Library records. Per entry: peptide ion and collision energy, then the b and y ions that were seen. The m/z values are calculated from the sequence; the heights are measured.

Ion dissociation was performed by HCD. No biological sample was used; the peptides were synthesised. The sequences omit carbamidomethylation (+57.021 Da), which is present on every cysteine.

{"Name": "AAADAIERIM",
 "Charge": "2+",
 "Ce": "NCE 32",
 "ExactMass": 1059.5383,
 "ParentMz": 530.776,
 "peak_mz": [847.434, 732.407, 918.471, 143.081, 548.286, 661.370, 329.146, 214.119, 419.243, 400.183, 798.410, 150.058, 989.508, 263.142, 331.189],
 "ab": [100, 98, 88, 85, 84, 80, 28, 23, 23, 14, 14, 9, 7, 6, 5],
 "assignment": ["y7", "y6", "y8", "b2", "y4", "y5", "b4", "b3", "y3", "b5", "b8", "y1", "y9", "y2", "y5 2+"]}

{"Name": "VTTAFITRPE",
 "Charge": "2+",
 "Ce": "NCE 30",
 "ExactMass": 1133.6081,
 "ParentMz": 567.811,
 "peak_mz": [762.414, 934.499, 615.346, 502.262, 833.452, 201.123, 245.113, 401.214, 890.509, 1035.547, 373.208, 381.711, 520.277, 734.408, 302.171, 467.753, 633.361],
 "ab": [100, 66, 64, 61, 44, 35, 25, 16, 14, 11, 8, 8, 5, 4, 3, 3, 2],
 "assignment": ["y6", "y8", "y5", "y4", "y7", "b2", "y2", "y3", "b8", "y9", "b4", "y6 2+", "b5", "b7", "b3", "y8 2+", "b6"]}

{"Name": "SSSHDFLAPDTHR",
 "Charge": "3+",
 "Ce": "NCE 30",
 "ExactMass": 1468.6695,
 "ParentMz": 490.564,
 "peak_mz": [625.305, 313.156, 661.258, 413.226, 774.342, 528.253, 514.189, 696.342, 845.379, 175.119, 348.675, 312.178, 207.116, 387.674, 399.162, 423.193, 331.132, 1071.522],
 "ab": [100, 76, 36, 34, 32, 30, 13, 13, 12, 11, 6, 5, 4, 3, 2, 2, 1, 1],
 "assignment": ["y5", "y5 2+", "b6", "y3", "b7", "y4", "b5", "y6", "b8", "y1", "y6 2+", "y2", "y3 2+", "b7 2+", "b4", "b8 2+", "b6 2+", "y9"]}

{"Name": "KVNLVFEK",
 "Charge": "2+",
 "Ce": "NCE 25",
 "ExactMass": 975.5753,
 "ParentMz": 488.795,
 "peak_mz": [749.419, 848.488, 147.113, 423.224, 830.477, 522.292, 554.366, 701.434, 276.155, 635.376, 228.171, 342.214, 455.298],
 "ab": [100, 89, 34, 29, 26, 18, 17, 15, 13, 11, 10, 5, 5],
 "assignment": ["y6", "y7", "y1", "y3", "b7", "y4", "b5", "b6", "y2", "y5", "b2", "b3", "b4"]}

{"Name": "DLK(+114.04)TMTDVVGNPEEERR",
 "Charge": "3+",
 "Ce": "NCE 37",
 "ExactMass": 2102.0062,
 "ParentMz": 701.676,
 "peak_mz": [816.886, 592.805, 766.362, 700.842, 175.119, 471.256, 937.955, 650.318, 331.220, 543.270, 408.204, 815.401, 493.736, 986.465, 460.263, 929.444, 589.305, 1085.533, 572.304, 229.118, 465.225, 757.861, 822.383, 166.114, 1184.602, 230.635],
 "ab": [100, 56, 53, 34, 25, 23, 18, 15, 14, 13, 12, 12, 11, 10, 7, 7, 6, 6, 5, 4, 4, 4, 4, 3, 3, 1],
 "assignment": ["y14 2+", "y10 2+", "y13 2+", "y12 2+", "y1", "b3", "y15 2+", "y11 2+", "y2", "y9 2+", "y6 2+", "y6", "y8 2+", "y8", "y3", "y7", "y4", "y9", "b4", "b2", "y7 2+", "b13 2+", "b14 2+", "y2 2+", "y10", "y3 2+"]}

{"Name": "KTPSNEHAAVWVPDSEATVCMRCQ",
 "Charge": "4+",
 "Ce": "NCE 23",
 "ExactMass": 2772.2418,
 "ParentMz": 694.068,
 "peak_mz": [660.838, 754.279, 147.076, 910.434, 853.348, 874.916, 611.304, 954.395, 463.208, 594.249, 607.292, 377.643, 427.177, 518.265, 766.878, 640.974, 810.394, 960.958, 307.107, 477.701, 468.730, 727.297, 513.220, 1010.492, 1025.432, 230.150, 540.599, 583.613, 1320.670, 433.212],
 "ab": [100, 100, 82, 33, 31, 30, 26, 25, 23, 23, 18, 16, 16, 16, 16, 15, 15, 15, 11, 10, 8, 8, 7, 7, 7, 5, 5, 5, 5, 3],
 "assignment": ["b12 2+", "y5", "y1", "b17 2+", "y6", "b16 2+", "b11 2+", "y7", "y3", "y4", "b17 3+", "y5 2+", "y6 2+", "b10 2+", "b14 2+", "b18 3+", "b15 2+", "b18 2+", "y2", "y7 2+", "b9 2+", "y12 2+", "y8 2+", "b19 2+", "y8", "b2", "b15 3+", "b16 3+", "b12", "b8 2+"]}

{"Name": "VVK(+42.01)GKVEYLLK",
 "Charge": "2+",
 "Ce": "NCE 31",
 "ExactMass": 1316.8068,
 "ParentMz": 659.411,
 "peak_mz": [560.342, 949.572, 1119.677, 609.876, 147.113, 260.197, 369.250, 199.144, 1058.625, 764.455, 945.540, 665.387, 536.344, 782.477, 653.434, 892.550, 373.281, 473.274, 1171.708, 426.271, 529.816, 554.366],
 "ab": [100, 65, 52, 50, 32, 28, 23, 18, 18, 17, 14, 12, 10, 9, 7, 7, 6, 6, 6, 2, 2, 2],
 "assignment": ["y9 2+", "y8", "y9", "y10 2+", "y1", "y2", "b3", "b2", "b9", "y6", "b8", "y5", "y4", "b7", "b6", "y7", "y3", "b8 2+", "b10", "b4", "b9 2+", "b5"]}

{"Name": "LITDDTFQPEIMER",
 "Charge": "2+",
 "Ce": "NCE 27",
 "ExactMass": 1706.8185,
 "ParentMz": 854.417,
 "peak_mz": [774.381, 1481.658, 902.440, 1049.508, 227.175, 1150.556, 1380.610, 435.202, 1265.583, 328.223, 548.286, 934.452, 175.119, 558.277, 659.325, 304.162, 677.329, 806.393, 741.332, 1404.672],
 "ab": [100, 45, 33, 30, 25, 19, 15, 14, 12, 7, 6, 6, 5, 4, 4, 3, 3, 3, 2, 2],
 "assignment": ["y6", "y12", "y7", "y8", "b2", "y9", "y11", "y3", "y10", "b3", "y4", "b8", "y1", "b5", "b6", "y2", "y5", "b7", "y12 2+", "b12"]}

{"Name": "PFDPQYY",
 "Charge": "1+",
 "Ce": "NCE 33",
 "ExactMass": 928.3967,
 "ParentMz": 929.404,
 "peak_mz": [360.155, 570.256, 585.267, 748.330, 182.081, 345.145, 457.208, 245.128, 473.203, 685.283],
 "ab": [100, 59, 28, 18, 17, 13, 13, 10, 5, 4],
 "assignment": ["b3", "y4", "b5", "b6", "y1", "y2", "b4", "b2", "y3", "y5"]}

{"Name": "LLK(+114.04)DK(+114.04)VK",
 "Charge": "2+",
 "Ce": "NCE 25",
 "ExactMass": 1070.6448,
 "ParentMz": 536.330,
 "peak_mz": [845.484, 423.246, 479.788, 603.346, 227.175, 469.313, 925.547, 147.113, 488.319, 958.568, 584.340, 246.181],
 "ab": [100, 65, 62, 45, 29, 25, 19, 17, 11, 7, 6, 5],
 "assignment": ["y5", "y5 2+", "y6 2+", "y4", "b2", "b3", "b6", "y1", "y3", "y6", "b4", "y2"]}

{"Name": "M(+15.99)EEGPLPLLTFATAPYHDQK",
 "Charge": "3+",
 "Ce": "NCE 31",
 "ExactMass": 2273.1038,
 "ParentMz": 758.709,
 "peak_mz": [787.373, 959.458, 1030.495, 673.286, 406.128, 277.085, 858.410, 1278.611, 801.420, 1177.564, 883.423, 527.257, 147.113, 275.171, 1097.555, 1601.832, 996.507, 934.999, 390.198, 463.149, 480.233, 1391.695, 429.709],
 "ab": [100, 53, 48, 39, 38, 37, 36, 36, 34, 30, 26, 23, 22, 16, 11, 10, 9, 8, 7, 7, 6, 6, 5],
 "assignment": ["y6", "y8", "y9", "b6", "b3", "b2", "y7", "y11", "y14 2+", "y10", "b8", "y4", "y1", "y2", "b10", "y14", "b9", "y17 2+", "y3", "b4", "y8 2+", "y12", "y7 2+"]}